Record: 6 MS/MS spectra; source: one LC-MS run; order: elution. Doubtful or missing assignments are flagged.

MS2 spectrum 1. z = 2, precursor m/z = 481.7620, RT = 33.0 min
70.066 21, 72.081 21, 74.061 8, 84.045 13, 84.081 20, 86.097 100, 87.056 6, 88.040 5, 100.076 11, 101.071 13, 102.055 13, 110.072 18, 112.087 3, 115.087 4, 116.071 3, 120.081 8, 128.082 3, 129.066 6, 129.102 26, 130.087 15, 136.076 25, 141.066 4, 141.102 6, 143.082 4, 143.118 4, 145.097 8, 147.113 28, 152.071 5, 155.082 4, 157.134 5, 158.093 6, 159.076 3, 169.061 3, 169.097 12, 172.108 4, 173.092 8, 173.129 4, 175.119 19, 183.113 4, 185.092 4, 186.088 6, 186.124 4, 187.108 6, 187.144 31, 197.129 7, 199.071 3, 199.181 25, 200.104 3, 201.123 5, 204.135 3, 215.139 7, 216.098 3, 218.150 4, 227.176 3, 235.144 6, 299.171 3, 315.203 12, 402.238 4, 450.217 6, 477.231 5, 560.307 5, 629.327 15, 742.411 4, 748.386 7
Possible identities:
* TLNAISSEK, 35%
Observed mass: 961.509 Da
Labelled peaks: imm(L/I) (86.097) | a2 (187.144) | y1 (147.113) | y1-H2O (129.102) | imm(K-NH3) (84.081) | y1-NH3 (130.087) | imm(E-H2O) (84.045) | imm(E) (102.055) | a1 (74.061) | b2 (215.139) | b2-H2O (197.129) | y7 (748.386) | imm(N) (87.056) | y4 (450.217) | int LNA (299.171)

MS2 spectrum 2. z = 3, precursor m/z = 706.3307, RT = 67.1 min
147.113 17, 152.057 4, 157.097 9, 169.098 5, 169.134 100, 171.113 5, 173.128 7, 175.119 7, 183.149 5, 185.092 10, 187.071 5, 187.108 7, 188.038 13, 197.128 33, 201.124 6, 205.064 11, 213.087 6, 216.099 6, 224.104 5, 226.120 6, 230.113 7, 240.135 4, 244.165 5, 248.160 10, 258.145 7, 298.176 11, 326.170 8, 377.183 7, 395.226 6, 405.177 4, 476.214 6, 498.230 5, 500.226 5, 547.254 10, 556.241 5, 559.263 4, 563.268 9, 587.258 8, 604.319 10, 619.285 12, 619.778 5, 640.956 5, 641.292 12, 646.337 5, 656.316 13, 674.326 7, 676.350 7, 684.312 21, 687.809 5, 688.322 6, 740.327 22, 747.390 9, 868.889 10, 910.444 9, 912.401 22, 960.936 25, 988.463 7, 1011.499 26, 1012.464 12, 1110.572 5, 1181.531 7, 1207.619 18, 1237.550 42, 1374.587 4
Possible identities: none found
Observed mass: 2115.970 Da

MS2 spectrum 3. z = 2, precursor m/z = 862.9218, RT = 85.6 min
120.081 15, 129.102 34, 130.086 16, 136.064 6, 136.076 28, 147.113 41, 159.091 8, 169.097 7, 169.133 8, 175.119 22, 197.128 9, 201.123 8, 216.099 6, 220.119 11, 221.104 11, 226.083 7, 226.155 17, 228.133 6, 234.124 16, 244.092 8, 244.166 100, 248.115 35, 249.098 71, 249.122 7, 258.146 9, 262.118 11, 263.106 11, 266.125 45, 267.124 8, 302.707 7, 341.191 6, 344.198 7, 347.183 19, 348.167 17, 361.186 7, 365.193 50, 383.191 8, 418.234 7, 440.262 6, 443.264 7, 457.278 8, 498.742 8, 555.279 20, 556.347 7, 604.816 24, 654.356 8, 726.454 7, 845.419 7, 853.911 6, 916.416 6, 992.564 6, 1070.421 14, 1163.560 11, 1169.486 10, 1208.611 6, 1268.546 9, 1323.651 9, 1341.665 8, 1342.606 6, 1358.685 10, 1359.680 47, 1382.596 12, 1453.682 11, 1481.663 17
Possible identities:
* GTN[+0.9840]EC[+57.0215]GIEHAVVGGVPK, 85%
Mass error: +5.3 ppm
Observed mass: 1723.829 Da
Labelled peaks: y2 (244.166) | y1 (147.113) | y1-H2O (129.102) | y2-H2O (226.155) | b15 (1481.663) | y1-NH3 (130.086) | b10 (1070.421) | b14 (1382.596) | a15 (1453.682) | b11 (1169.486) | b12 (1268.546) | y5 (457.278) | y6 (556.347) | y8 (726.454) | y10 (992.564) | precursor-H2O²⁺ (853.911)

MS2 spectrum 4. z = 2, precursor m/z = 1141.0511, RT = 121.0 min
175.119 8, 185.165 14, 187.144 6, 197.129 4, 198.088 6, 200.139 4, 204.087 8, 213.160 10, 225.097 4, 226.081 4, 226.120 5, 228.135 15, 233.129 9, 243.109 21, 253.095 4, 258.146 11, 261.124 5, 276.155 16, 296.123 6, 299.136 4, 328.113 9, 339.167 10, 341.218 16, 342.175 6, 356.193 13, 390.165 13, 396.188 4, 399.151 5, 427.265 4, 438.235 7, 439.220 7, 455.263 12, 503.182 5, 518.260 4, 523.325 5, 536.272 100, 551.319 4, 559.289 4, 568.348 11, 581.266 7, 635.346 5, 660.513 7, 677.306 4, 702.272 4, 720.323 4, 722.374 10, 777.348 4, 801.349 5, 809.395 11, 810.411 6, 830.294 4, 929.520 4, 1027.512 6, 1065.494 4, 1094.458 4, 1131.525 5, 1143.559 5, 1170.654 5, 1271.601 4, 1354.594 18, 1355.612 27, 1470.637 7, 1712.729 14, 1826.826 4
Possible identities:
* LVQNLGNADPDDAFSSVPYEK selected as M+2, 80%
* LVQNLGN[+0.9840]ADPDDAFSSVPYEK selected as M+1, 15%
Observed mass: 2280.088 Da (M+2 peak)
Labelled peaks for the first candidate: y4 (536.272) | int QN (243.109) | b3 (341.218) | y2 (276.155) | int VQ (228.135) | a2 (185.165) | int PYE (390.165) | int QNL (356.193) | b4 (455.263) | y7 (809.395) | b5 (568.348) | y2-H2O (258.146) | b2 (213.160) | y6 (722.374) | int PY-CO (233.129) | int DPD (328.113) | y3 (439.220) | b4-NH3 (438.235) | y9 (1027.512) | int VQN (342.175) | y5 (635.346) | int PY (261.124) | int ADPD (399.151) | precursor-NH3²⁺ (1131.525) | a4 (427.265) | y4-H2O (518.260) | b5-NH3 (551.319) | int VP (197.129) | int VQ-CO (200.139)

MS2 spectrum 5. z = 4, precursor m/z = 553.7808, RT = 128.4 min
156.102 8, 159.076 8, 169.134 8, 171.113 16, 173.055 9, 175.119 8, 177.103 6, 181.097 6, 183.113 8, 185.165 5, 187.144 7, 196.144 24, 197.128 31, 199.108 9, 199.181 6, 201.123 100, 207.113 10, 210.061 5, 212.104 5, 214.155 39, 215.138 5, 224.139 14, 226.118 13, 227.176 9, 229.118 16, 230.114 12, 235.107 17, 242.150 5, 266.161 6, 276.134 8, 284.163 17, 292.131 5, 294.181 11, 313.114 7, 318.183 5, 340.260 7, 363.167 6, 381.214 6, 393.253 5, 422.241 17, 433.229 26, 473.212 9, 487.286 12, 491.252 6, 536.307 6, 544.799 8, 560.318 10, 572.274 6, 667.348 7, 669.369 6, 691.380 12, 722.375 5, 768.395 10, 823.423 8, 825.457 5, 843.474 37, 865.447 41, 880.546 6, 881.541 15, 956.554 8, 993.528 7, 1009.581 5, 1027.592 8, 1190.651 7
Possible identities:
* DIGDASAYTQYALPK[+58.0055]LYHK, 40%
Observed mass: 2211.094 Da
Labelled peaks: a2 (201.123) | y6 (843.474) | y6²⁺ (422.241) | b2 (229.118) | int ASA (230.114) | y4 (560.318) | y8 (1027.592) | y7 (956.554) | y9 (1190.651) | int QYA (363.167) | y2-H2O (266.161) | int ASA-H2O (212.104)

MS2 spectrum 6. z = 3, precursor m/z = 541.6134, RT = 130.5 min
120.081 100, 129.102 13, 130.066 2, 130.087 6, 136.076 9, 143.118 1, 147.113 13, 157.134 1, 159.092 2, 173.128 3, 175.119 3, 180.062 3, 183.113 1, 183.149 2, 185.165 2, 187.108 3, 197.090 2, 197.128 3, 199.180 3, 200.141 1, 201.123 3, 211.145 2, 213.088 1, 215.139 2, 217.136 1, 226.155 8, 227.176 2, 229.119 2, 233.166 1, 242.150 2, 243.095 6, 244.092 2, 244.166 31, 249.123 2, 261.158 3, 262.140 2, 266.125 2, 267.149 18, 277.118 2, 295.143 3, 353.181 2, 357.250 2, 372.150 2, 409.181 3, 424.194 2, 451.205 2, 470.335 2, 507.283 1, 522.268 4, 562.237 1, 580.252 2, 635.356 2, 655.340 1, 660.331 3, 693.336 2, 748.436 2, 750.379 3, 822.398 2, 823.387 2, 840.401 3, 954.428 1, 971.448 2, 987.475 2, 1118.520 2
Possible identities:
* FFEANHQLFMLPK selected as M+1, 99%
Observed mass: 1621.818 Da (M+1 peak)
Labelled peaks: imm(F) (120.081) | y2 (244.166) | a2 (267.149) | y1-H2O (129.102) | y1 (147.113) | y2-H2O (226.155) | y1-NH3 (130.087) | int LF (261.158) | b2 (295.143) | y3 (357.250) | int FE-CO (249.123) | y6 (748.436) | b8 (987.475) | int QL (242.150) | y5 (635.356) | int LP-CO (183.149) | b3 (424.194) | int HQ (266.125) | int LP (211.145) | int ANHQ (451.205) | int FE (277.118) | y8²⁺ (507.283) | int LF-CO (233.166) | y11-H2O²⁺ (655.340)

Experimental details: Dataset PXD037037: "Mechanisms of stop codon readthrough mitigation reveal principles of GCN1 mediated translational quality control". Species in the dataset: Caenorhabditis elegans and Homo sapiens. Enzyme used for proteolysis: trypsin. MS instrument: Q Exactive HF | fragmentation: HCD.